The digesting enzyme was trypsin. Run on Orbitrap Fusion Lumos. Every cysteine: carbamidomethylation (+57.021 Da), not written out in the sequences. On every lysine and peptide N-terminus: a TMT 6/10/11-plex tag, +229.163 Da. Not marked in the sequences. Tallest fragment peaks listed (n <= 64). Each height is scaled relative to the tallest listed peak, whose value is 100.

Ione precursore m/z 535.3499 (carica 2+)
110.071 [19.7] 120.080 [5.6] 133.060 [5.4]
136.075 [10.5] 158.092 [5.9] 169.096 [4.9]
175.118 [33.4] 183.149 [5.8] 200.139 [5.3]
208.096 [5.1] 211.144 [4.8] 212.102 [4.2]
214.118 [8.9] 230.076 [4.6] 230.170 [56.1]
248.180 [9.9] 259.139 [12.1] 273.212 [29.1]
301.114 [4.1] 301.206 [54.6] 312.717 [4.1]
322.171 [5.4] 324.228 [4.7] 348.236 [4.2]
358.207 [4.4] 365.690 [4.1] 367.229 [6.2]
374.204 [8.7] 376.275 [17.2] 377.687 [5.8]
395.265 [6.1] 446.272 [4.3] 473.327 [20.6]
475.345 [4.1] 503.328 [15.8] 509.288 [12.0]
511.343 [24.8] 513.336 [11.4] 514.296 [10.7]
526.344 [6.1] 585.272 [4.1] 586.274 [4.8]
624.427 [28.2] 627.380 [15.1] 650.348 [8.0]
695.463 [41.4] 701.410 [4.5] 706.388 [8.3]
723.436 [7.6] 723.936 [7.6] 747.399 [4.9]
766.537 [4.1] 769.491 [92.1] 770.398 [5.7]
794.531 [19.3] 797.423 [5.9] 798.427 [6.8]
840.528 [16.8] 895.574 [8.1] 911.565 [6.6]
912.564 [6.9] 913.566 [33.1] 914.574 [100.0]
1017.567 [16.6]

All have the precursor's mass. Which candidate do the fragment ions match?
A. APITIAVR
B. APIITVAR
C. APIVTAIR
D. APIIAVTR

D fits best. Matches among the b and y ions: 5 for A, 7 for B, 5 for C and 9 for D.

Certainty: confident
Fragment ions:
- y1-NH3, 158.092
- y1, 175.118
- cleaved tag, 230.170
- y2-NH3, 259.139
- a1, 273.212
- b1, 301.206
- int PII, 324.228
- y3-NH3, 358.207
- int PIIA, 395.265
- y4, 446.272
- b3, 511.343
- precursor-H2O 2+, 526.344
- b4, 624.427
- b5, 695.463
- a6, 766.537
- y7, 769.491
- b6, 794.531
- b7, 895.574